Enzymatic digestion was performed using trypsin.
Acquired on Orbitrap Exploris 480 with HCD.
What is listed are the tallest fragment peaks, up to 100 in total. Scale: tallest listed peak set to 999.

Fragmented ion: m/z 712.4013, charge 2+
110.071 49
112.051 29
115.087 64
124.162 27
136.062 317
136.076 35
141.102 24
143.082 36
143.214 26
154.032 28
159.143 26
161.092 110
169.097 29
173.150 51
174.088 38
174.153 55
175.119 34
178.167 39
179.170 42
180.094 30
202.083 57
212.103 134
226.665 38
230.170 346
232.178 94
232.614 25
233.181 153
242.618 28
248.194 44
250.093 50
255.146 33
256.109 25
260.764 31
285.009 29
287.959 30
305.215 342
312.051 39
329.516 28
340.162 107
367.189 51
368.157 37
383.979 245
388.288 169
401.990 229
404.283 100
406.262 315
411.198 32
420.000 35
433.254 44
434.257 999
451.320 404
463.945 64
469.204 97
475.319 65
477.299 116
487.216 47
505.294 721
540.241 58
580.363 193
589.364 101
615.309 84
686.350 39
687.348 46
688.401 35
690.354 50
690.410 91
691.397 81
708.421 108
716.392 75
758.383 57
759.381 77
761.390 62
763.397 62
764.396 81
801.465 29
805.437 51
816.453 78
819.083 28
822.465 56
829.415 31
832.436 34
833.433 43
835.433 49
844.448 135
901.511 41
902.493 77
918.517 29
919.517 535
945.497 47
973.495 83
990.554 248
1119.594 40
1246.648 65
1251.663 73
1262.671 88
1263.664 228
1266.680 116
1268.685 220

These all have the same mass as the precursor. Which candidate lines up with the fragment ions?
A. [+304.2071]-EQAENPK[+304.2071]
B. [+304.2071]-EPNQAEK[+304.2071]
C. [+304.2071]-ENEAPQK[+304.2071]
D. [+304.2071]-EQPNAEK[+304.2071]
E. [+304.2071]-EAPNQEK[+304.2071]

It's E: [+304.2071]-EAPNQEK[+304.2071].

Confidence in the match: very high
Marked peaks:
141.102  internal-AP-28
169.097  internal-AP
212.103  internal-PN
305.215  tag ion
340.162  internal-PNQ
406.262  a1
411.198  internal-APNQ
434.257  b1
451.320  y1
469.204  internal-PNQE
477.299  a2
505.294  b2
580.363  y2
690.410  y3-18
691.397  y3-17
708.421  y3
716.392  b4
805.437  y4-17
816.453  a5
822.465  y4
844.448  b5
901.511  y5-18
902.493  y5-17
919.517  y5
945.497  a6
973.495  b6
990.554  y6